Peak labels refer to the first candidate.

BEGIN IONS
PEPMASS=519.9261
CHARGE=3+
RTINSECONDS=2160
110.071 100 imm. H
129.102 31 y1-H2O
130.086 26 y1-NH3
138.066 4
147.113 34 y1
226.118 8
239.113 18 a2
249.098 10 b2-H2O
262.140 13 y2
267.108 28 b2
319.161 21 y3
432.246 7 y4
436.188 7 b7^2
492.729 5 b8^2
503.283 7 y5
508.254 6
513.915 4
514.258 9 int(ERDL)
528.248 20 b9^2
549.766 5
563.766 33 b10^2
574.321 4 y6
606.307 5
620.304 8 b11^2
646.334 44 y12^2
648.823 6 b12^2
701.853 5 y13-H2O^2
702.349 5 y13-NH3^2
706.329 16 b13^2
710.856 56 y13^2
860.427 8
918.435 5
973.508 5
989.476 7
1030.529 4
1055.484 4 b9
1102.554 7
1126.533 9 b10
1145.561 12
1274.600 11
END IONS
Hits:
* HEGFERDLAALGDK | 0.99
Modified residues: none; Calculated mass: 1556.7583 Da; Mass error: -1.2 ppm; Cleavages seen: 9 of 13; Precursor neutral mass: 1556.756 Da

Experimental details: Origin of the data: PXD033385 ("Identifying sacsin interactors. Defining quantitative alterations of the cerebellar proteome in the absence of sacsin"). The study's record names Homo sapiens and Mus musculus. Recorded for this sample: strain: C57BL/6; material: cerebellum; genotype: wild type; extract: whole tissue lysate (8 M urea); method: Orbitrap Exploris 480. Proteins were cut into peptides with trypsin. Fragmented by HCD.